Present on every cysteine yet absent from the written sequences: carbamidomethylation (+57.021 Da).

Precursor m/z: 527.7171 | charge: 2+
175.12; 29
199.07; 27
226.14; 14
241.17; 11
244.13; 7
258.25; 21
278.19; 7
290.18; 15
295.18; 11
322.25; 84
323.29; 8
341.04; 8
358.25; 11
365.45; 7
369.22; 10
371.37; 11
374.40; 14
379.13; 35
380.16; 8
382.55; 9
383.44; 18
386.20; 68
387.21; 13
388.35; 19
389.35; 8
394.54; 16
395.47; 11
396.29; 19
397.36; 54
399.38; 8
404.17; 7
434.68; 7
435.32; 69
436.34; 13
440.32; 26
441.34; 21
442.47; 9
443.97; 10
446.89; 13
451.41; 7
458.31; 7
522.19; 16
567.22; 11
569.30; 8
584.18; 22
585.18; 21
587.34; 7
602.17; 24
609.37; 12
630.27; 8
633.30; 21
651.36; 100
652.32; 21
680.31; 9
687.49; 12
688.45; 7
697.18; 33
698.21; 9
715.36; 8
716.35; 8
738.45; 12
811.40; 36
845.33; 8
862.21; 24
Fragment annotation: 651.36 (y5), 322.25 (y2), 435.32 (y3), 386.20 (b3-H2O), 397.36 (y6-H2O++), 811.40 (y6), 175.12 (y1), 602.17 (b5-H2O), 652.32 (y5 isotope), 633.30 (y5-H2O), 522.19 (y4), 226.14 (b2-H2O), 436.34 (y3 isotope), 716.35 (b6-NH3), 715.36 (b6-H2O), 244.13 (b2), 404.17 (b3)
Rank 1: ENCESLM(ox)R (0.99)
Modifications: oxidation on M7
Molecular formula: C39H67N13O17S2
Calculated mass: 1053.4219 Da
Matched intensity: 48%
Backbone bonds with an ion: 6 of 7
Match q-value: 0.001
Stretches of unproven order: E1-N2

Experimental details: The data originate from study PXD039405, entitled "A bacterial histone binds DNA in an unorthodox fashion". Experimental condition: organism: Bdellovibrio bacteriovorus; material: cells; extract: sucrose gradient top fraction (soluble cytosolic proteins); method: LTQ Orbitrap Velos, CID, 120 min stepped gradient. Digest: trypsin. Peptides were fragmented with CID. Fragment m/z values are accurate only to about 0.5.